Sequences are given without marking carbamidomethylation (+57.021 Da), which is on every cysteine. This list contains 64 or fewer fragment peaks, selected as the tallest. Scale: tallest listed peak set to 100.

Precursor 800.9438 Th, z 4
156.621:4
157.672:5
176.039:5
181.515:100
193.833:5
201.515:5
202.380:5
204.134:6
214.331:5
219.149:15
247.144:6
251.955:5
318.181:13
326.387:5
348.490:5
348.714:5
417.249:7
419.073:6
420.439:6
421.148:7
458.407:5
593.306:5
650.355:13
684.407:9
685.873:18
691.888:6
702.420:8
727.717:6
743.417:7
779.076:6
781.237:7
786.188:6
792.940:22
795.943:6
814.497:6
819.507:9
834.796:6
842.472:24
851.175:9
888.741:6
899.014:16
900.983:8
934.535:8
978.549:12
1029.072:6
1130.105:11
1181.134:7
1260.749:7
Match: FVAVATLLQDSTSAIVTLASSGIARPAQLDGK [highly likely, 90%]
Modified residues: none; Calculated mass: 3199.7452 Da; Bonds covered: 11 of 31; From protein: Thiamine pyrimidine synthase (CHLRE_07g332450v5, A8IGU4); Location: 87-118; Taxon: Chlamydomonas reinhardtii; Measured neutral mass: 3199.746 Da
Identified fragments:
| m/z | ion |
|---|---|
| 204.134 | y2+ |
| 219.149 | a2+ |
| 247.144 | b2+ |
| 318.181 | b3+ |
| 417.249 | b4+ |
| 650.355 | y13++ |
| 684.407 | b7-H2O+ |
| 685.873 | y14++ |
| 702.420 | b7+ |
| 792.940 | y16++ |
| 842.472 | y17++ |
| 899.014 | y18++ |
| 934.535 | y19++ |

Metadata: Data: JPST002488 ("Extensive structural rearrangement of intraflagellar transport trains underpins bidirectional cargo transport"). Sample: Chlamydomonas reinhardtii. The sample: strain: CC-4422 (dhc1b-3, mt+); genotype: dhc1b-3 temperature-sensitive dynein-2 heavy chain mutant; material: cilia; treatment: 34 °C for 10 hours, in situ DSSO cross-linking; medium: Tris-acetate-phosphate (TAP); extract: DSSO cross-linked peptides, size exclusion chromatography fraction; fraction: SEC B2. Enzyme used for proteolysis: trypsin. Mass spectrometer: Orbitrap Eclipse.